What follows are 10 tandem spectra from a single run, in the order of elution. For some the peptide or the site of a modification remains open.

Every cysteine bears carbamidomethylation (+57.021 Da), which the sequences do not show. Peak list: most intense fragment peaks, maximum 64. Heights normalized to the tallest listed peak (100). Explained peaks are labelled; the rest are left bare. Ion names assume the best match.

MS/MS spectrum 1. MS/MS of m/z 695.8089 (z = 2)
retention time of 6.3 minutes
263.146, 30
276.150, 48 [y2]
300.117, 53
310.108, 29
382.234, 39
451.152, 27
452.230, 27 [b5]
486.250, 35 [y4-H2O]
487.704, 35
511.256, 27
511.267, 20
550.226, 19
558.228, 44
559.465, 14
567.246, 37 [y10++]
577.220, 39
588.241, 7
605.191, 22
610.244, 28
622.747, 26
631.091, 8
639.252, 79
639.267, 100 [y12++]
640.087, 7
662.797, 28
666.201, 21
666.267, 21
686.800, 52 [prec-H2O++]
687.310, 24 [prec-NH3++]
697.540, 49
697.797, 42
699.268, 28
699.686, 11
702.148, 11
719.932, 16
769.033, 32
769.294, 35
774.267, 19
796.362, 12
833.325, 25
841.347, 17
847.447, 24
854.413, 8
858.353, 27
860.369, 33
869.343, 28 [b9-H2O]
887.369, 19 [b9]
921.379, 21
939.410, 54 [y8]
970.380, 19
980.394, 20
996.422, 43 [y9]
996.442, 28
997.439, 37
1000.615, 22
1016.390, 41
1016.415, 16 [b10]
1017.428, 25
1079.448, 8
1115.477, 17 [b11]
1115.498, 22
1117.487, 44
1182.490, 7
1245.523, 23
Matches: {"LGSHGSCSTEVEK": "99%"}
Modified residues: only the fixed ones | Chemical formula: C55H91N17O23S | Calculated mass: 1389.6194 Da | Precursor neutral mass: 1389.603 Da

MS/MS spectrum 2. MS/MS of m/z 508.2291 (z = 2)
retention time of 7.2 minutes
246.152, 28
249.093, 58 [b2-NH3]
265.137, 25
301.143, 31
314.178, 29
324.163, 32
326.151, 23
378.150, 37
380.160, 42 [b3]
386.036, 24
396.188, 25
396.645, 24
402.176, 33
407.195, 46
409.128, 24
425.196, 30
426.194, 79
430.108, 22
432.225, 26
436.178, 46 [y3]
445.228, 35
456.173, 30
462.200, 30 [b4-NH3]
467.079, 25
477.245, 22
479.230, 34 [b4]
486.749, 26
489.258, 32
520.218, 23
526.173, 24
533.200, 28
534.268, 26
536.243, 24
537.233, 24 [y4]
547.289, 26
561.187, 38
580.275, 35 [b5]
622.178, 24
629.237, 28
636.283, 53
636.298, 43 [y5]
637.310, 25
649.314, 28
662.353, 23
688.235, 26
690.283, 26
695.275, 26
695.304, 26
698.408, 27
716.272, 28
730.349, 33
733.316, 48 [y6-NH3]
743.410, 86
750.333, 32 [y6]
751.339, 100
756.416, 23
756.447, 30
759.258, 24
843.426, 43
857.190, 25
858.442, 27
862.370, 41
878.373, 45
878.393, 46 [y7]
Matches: {"HQNVTCEK": "85%", "another sequence or form": "15%"}
Modified residues: only the fixed ones | Chemical formula: C40H66N14O15S | Calculated mass: 1014.4553 Da | Precursor neutral mass: 1014.444 Da

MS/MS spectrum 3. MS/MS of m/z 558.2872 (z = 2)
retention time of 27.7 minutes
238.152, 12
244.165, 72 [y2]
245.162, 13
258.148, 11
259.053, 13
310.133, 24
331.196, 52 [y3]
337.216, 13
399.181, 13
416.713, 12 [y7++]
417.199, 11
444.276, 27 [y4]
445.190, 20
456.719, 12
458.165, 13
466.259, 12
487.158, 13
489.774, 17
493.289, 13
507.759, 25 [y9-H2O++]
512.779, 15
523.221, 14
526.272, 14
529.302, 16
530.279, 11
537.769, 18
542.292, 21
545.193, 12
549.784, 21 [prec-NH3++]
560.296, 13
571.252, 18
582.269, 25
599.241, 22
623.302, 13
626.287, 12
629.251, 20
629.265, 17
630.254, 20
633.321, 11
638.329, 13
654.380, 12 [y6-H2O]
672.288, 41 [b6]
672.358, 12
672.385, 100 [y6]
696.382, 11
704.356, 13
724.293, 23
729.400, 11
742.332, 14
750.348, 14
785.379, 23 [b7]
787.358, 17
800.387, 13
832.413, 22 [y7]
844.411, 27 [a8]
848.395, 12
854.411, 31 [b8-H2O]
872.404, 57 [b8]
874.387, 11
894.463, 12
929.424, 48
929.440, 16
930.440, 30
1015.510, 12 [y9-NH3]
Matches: {"T(-18.01)LSCIDLSPK": "50%", "TLS(-18.01)CIDLSPK": "40%"}
Precursor neutral mass: 1114.560 Da

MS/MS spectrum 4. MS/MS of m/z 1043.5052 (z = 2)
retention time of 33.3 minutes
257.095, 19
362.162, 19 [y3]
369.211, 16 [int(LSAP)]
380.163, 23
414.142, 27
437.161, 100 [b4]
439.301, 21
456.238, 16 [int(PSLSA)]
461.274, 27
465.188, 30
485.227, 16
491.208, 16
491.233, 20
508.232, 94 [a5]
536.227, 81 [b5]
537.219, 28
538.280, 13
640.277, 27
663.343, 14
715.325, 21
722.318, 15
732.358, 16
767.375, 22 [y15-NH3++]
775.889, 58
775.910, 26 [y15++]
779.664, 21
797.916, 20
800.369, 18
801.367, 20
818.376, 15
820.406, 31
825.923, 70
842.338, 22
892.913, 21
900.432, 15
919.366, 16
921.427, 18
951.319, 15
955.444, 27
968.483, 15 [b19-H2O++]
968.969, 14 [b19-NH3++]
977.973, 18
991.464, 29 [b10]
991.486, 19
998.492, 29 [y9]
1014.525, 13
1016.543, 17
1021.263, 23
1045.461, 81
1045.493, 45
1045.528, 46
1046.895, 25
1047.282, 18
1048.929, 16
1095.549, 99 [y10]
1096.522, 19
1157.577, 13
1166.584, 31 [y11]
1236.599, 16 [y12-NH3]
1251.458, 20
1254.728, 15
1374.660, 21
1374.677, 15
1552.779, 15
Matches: {"ASDYVPSLSAPQRPPGTTQN": "65%", "another sequence or form": "35%"}
Precursor neutral mass: 2084.996 Da

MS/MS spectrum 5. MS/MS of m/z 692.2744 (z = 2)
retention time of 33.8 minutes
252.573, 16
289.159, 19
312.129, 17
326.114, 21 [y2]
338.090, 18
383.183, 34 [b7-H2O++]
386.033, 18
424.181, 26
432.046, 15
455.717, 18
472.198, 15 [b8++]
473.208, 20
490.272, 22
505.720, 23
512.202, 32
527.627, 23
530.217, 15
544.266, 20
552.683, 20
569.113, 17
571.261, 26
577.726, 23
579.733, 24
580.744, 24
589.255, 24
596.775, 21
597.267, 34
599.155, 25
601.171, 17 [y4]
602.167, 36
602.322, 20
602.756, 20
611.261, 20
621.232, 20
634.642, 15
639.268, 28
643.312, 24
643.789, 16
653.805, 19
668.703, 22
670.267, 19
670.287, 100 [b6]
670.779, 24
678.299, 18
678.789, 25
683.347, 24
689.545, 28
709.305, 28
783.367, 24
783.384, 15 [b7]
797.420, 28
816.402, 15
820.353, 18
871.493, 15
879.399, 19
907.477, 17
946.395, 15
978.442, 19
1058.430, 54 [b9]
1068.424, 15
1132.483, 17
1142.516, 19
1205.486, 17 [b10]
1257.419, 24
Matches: {"HLSTCALCDFC": "45%", "another sequence or form": "55%"}
Precursor neutral mass: 1382.534 Da

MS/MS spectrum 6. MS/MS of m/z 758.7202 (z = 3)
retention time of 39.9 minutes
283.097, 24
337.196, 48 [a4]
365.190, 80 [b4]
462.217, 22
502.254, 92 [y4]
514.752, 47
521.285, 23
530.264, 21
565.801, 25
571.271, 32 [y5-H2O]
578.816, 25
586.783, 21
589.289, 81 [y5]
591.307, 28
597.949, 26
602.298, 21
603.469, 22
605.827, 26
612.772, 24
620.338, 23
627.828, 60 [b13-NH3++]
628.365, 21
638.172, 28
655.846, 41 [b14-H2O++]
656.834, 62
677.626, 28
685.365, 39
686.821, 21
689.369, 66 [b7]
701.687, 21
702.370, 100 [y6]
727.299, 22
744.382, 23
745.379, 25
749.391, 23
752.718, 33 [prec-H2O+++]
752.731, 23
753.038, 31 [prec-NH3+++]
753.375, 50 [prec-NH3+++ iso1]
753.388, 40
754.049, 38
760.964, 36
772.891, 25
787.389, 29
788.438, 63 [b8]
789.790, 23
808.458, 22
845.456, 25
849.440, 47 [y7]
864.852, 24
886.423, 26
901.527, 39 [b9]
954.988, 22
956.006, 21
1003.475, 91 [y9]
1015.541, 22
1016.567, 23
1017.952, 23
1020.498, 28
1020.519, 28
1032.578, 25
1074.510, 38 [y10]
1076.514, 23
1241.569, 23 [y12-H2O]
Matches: {"VAGHPNIVINNAAGN(-17.03)FISPTER": "30%", "another sequence or form": "70%"}
Precursor neutral mass: 2273.139 Da

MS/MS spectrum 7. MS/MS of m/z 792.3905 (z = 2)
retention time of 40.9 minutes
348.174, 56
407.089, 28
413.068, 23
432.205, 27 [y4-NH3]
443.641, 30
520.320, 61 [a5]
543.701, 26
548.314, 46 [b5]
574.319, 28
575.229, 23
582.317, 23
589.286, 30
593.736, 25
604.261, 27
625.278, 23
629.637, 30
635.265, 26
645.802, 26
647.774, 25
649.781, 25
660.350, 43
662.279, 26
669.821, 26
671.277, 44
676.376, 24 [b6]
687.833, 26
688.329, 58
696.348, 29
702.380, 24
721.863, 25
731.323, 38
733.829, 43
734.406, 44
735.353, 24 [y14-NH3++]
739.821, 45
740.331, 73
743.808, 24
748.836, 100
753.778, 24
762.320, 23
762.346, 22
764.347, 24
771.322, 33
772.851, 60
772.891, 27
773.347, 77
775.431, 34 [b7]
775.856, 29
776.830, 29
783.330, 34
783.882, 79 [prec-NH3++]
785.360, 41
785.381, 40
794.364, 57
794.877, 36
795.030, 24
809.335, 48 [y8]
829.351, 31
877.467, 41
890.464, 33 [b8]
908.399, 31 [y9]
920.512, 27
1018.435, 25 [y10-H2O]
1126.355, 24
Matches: {"PLSHLQVDGGMTSNK": "50%", "another sequence or form": "50%"}
Precursor neutral mass: 1582.766 Da

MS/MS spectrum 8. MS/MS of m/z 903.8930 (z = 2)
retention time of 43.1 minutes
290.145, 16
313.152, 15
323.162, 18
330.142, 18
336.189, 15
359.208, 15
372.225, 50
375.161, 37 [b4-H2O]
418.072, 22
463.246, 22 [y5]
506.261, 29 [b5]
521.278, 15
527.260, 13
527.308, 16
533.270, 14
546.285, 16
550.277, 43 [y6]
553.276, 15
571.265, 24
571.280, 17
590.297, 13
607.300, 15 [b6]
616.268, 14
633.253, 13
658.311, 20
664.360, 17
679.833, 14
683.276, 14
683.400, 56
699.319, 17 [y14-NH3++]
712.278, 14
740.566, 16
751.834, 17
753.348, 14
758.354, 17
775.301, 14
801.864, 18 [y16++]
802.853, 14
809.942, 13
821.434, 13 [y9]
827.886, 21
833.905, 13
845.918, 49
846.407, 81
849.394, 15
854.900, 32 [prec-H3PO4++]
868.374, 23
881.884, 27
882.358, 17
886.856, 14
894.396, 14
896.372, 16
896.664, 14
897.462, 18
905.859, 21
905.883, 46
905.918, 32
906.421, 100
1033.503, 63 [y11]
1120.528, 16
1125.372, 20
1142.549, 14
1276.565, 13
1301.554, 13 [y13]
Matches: {"GFTSLTS(+79.97)PDGTLSGASTK": "55%", "GFTSLT(+79.97)SPDGTLSGASTK": "20%", "another sequence or form": "25%"}
Precursor neutral mass: 1805.771 Da

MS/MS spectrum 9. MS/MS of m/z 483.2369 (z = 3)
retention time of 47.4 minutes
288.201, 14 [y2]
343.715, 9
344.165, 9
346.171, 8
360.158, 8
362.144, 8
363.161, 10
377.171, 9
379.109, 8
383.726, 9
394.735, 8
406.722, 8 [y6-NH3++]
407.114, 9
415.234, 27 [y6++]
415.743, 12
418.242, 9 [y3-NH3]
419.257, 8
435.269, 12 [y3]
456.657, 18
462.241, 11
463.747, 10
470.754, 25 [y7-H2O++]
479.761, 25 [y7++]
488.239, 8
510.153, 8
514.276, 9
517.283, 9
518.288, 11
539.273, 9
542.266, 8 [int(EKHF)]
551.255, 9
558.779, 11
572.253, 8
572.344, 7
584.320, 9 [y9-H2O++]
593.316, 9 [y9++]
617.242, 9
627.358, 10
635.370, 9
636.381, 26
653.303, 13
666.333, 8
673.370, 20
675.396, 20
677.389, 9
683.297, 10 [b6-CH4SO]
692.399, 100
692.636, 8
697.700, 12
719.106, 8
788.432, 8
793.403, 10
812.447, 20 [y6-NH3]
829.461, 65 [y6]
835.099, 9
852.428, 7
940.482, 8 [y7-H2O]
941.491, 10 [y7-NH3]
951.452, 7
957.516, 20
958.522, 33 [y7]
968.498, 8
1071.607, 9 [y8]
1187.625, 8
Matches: {"NM(+15.99)NLEEKHFLR as its M+1 isotope": "50%", "N(+0.98)M(+15.99)NLEEKHFLR": "45%"}
Precursor neutral mass: 1446.689 Da (M+1 peak)

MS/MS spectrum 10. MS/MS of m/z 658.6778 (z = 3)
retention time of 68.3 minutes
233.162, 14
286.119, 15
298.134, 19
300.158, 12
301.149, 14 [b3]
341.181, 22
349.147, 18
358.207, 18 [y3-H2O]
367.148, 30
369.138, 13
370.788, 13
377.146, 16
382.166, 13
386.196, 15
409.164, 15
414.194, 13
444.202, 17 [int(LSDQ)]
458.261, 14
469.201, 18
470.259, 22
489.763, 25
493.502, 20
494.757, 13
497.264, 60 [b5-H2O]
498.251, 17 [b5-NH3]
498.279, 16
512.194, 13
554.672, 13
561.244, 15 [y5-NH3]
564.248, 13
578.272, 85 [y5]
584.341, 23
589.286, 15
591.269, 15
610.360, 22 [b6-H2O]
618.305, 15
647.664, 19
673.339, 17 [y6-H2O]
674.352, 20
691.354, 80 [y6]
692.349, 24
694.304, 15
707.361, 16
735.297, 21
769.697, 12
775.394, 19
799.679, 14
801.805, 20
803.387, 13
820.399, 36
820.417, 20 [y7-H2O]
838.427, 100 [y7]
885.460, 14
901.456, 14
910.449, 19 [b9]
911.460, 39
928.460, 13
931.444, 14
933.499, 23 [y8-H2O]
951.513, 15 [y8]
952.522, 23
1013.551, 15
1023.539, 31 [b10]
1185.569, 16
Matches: {"QATTIIAD(-18.01)NIIFLSDQTK": "25%", "another sequence or form": "75%"}
Precursor neutral mass: 1973.012 Da

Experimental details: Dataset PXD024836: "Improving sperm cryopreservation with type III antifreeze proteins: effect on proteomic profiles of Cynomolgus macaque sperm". Experimental condition: organism: Macaca fascicularis; material: sperm. Protein cleavage by trypsin. The instrument in this experiment was timsTOF Pro.